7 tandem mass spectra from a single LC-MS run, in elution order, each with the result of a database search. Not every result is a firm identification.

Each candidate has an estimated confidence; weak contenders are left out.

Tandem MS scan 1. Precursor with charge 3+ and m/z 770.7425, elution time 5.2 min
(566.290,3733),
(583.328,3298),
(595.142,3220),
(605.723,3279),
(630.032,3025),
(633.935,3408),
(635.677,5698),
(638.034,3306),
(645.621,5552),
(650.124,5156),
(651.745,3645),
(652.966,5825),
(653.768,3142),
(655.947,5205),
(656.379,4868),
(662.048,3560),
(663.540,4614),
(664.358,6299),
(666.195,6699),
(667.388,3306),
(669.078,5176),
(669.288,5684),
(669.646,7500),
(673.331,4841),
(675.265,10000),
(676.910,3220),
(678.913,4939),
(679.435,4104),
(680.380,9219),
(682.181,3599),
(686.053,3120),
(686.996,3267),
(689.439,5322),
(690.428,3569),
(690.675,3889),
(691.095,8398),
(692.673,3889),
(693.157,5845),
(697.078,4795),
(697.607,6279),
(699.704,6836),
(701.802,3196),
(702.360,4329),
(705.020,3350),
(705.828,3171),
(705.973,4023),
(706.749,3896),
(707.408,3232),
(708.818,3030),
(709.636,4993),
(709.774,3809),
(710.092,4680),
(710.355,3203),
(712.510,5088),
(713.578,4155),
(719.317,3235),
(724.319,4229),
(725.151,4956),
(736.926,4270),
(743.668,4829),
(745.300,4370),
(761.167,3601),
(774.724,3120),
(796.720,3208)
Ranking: none found

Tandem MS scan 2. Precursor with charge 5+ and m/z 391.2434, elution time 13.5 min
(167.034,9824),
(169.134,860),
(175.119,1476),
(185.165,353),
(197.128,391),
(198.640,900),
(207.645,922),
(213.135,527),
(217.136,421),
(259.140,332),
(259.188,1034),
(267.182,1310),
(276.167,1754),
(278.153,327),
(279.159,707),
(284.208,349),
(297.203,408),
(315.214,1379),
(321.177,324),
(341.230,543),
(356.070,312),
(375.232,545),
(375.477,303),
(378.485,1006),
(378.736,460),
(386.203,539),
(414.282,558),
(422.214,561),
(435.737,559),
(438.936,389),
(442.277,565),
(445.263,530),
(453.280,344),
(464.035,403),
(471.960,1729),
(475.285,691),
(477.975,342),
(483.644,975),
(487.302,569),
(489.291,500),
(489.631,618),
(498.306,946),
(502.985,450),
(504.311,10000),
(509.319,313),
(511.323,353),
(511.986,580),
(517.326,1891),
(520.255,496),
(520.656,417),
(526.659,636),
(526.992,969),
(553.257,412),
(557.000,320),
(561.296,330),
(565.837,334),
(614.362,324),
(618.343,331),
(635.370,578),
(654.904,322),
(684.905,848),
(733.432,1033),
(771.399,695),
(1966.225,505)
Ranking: unknown

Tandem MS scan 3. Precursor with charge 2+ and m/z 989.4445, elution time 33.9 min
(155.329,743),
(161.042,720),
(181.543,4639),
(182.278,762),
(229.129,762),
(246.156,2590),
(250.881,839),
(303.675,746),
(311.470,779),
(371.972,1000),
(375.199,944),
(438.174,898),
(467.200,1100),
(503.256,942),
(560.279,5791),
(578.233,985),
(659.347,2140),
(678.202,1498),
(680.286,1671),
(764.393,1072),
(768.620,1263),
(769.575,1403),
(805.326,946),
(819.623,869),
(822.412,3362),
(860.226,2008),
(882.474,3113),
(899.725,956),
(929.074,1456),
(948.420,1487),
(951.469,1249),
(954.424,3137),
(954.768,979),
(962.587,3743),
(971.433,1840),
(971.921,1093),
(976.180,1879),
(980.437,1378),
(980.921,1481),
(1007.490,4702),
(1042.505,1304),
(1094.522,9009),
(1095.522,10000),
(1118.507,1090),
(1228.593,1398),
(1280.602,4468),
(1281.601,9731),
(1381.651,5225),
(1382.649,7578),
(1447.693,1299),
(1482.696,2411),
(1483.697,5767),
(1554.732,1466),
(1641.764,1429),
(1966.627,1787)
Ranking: not identified

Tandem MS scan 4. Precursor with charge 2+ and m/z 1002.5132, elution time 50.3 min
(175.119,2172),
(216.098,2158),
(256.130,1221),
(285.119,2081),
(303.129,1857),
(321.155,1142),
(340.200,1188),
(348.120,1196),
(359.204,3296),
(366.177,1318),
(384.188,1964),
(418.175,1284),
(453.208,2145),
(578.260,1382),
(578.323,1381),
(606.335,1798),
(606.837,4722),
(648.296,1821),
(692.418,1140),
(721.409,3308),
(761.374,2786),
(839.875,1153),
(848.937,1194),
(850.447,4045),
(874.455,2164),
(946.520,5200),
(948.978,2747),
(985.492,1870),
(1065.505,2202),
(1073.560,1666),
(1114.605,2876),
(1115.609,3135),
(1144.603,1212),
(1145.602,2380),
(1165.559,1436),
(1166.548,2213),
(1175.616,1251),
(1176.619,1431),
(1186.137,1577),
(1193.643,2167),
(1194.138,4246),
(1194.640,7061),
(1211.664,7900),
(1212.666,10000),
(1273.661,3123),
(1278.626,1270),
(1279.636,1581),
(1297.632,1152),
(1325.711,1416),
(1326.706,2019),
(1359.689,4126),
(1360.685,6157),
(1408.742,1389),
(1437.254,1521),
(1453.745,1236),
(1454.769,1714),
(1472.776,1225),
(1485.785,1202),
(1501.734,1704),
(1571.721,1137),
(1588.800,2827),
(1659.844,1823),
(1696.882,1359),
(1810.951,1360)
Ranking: unknown
A peptide near this m/z would explain some peaks: AM[+15.9949]QADISQAAQILSSDPSR, 2+, precursor 1002.98. Ions: y1 175.119, y3 359.204, b4 418.175, y6 648.296, y7 761.374, y10 1073.560, y11 1144.603, y13 1359.689, y14 1472.776

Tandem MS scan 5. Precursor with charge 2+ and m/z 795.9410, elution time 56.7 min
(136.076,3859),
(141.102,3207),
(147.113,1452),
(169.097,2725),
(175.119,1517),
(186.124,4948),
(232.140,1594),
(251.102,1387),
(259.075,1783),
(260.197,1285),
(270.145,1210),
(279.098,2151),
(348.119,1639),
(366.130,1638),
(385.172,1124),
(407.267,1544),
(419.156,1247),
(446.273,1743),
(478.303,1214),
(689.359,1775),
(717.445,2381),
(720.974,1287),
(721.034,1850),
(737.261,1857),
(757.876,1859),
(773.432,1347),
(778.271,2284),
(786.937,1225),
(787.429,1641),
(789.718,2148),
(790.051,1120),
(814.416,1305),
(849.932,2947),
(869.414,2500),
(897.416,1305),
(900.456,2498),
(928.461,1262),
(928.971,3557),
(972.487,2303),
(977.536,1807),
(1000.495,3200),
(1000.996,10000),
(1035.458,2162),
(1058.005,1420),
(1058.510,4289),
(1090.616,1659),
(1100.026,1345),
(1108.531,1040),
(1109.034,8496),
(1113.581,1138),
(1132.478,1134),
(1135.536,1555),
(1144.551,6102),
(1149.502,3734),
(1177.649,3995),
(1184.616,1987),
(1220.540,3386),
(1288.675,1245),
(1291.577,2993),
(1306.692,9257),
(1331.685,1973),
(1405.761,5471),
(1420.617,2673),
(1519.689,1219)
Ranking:
- TVSVLNGGFRNWLK | 25%
Matched peaks: {"y1": 147.113, "y2": 260.197, "y3": 446.273, "y8": 977.536, "b12": 1331.685, "b3-H2O": 270.145, "parent-H2O 2+": 786.937, "parent-NH3 2+": 787.429}

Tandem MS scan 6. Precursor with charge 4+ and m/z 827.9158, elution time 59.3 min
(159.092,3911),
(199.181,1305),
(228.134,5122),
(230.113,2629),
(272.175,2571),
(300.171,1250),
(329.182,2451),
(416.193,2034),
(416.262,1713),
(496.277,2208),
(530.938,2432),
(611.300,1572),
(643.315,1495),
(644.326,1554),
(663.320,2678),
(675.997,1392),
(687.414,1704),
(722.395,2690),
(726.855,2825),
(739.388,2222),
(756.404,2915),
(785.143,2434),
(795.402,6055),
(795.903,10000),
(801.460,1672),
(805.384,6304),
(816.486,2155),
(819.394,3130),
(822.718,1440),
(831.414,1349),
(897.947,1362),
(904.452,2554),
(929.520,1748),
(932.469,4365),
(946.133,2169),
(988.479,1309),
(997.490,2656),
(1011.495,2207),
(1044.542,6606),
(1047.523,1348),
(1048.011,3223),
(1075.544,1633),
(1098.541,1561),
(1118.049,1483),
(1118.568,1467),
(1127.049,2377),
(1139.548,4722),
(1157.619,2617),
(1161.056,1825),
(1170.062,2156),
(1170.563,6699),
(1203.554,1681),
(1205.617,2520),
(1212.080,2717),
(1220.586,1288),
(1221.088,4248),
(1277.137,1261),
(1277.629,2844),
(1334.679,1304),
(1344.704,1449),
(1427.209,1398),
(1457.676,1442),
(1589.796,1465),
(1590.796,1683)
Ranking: not identified
A peptide near this m/z would explain some peaks: ILNAHM[+15.9949]DSLQWIDQNSALLQR, 3+, precursor 828.09. Ions: y3 416.262, y6 687.414, y7 801.460, y8 929.520, b9 1011.495, y9 1044.542, b10 1139.548

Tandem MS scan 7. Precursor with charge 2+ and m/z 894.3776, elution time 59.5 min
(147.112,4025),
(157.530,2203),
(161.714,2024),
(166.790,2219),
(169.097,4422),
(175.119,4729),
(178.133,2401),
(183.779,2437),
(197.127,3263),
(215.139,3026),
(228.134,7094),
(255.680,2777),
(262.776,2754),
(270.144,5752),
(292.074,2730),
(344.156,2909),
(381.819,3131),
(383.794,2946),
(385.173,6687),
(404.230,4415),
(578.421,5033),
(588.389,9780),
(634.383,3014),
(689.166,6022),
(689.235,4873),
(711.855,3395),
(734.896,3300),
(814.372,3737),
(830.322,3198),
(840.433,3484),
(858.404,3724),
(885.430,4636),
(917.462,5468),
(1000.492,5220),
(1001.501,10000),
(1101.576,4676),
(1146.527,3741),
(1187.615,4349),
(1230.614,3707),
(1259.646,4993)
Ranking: no reliable match

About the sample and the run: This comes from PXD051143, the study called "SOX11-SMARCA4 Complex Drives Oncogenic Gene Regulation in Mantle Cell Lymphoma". Taxon: Homo sapiens. Sample conditions: strain: JVM2; material: nuclear protein extract; genotype: BioID2 only (control); treatment: doxycycline 0.1 ug/mL and biotin 50 uM; time: 24 h; extract: streptavidin pull-down of biotinylated proteins. Digestion protease: trypsin. Mass spectrometer: Orbitrap Fusion Lumos. Fragmentation method: HCD.